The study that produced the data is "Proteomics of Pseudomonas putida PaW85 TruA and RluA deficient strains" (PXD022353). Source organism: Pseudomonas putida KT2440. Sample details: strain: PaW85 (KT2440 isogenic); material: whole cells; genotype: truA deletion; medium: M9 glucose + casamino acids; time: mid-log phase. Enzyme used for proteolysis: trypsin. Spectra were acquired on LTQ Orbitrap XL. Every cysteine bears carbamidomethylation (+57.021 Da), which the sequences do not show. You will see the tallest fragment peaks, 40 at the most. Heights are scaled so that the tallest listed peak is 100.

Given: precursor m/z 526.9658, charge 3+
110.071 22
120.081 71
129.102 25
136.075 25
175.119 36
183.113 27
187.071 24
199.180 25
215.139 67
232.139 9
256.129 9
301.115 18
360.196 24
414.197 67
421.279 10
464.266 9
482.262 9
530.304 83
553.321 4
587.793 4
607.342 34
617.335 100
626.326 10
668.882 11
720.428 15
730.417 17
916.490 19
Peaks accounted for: 175.119 = y1, 187.071 = internal-GE, 215.139 = a2, 232.139 = y2, 360.196 = y3, 421.279 = internal-LPPL, 530.304 = y5, 607.342 = internal-PPLLGE, 617.335 = y6, 668.882 = y13++, 720.428 = b7, 730.417 = y7, 916.490 = y9
Candidate: ELPPLLGELSGLQGR (prob. 99%)
PTMs: none
Theoretical neutral mass: 1577.8777 Da
Mass error: -1.4 ppm
Explained intensity: 58%
Bond coverage: 9 of 14
From protein: diguanylate cyclase (PP_0129, Q88RK0)
Residues: 136-150
Observed mass: 1577.876 Da
Residues the ladder does not order: E1-L2, P3-L6, G11-L12